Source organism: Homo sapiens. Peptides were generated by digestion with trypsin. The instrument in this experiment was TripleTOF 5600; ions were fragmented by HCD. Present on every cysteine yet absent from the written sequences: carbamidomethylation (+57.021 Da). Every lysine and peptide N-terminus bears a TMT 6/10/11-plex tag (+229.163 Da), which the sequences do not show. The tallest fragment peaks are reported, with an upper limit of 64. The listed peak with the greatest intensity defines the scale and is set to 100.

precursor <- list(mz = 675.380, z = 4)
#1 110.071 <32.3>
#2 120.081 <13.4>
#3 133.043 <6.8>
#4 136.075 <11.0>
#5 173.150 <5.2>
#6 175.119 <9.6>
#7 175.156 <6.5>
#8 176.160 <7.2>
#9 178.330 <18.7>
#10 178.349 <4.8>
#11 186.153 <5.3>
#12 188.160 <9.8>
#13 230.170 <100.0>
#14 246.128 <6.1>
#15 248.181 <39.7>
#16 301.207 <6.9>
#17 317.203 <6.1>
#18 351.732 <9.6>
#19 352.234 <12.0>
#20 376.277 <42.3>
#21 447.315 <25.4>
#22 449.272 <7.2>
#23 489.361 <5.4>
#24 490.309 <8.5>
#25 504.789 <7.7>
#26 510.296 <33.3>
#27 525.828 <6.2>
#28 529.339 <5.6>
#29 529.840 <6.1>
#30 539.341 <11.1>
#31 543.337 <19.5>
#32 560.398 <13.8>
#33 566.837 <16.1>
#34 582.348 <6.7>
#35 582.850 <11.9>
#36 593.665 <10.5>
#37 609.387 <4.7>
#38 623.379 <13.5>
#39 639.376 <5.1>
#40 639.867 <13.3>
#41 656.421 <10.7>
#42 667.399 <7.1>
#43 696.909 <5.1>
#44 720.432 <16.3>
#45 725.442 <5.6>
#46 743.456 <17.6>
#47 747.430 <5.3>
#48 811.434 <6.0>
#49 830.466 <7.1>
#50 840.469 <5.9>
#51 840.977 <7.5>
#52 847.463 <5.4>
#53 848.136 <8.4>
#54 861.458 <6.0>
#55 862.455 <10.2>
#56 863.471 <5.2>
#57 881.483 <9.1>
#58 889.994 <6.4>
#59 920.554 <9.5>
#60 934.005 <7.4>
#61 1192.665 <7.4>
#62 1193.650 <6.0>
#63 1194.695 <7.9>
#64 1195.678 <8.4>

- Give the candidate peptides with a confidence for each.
  SETKDLLFRDDTVCLAK (near certain)

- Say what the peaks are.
  120.081,imm(F)
133.043,imm(C(cam))
230.170,cleaved tag
317.203,b1
376.277,y1
447.315,y2
510.296,b5 2+
560.398,y3
566.837,b6 2+
593.665,b11 3+
623.379,b7 2+
696.909,b8 2+
720.432,y4
840.469,y12 2+
840.977,y12 2+ M+1
881.483,b11-NH3 2+
889.994,b11 2+
920.554,y6

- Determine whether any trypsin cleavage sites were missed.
  It contains 2, located after K4 and R9.

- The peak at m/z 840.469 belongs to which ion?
  m/z 840.469 is identified as y12 2+, representing the last 12 residues (LLFRDDTVCLAK), charge 2+.

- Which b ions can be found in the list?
  b1, b5, b6, b7, b8 and b11.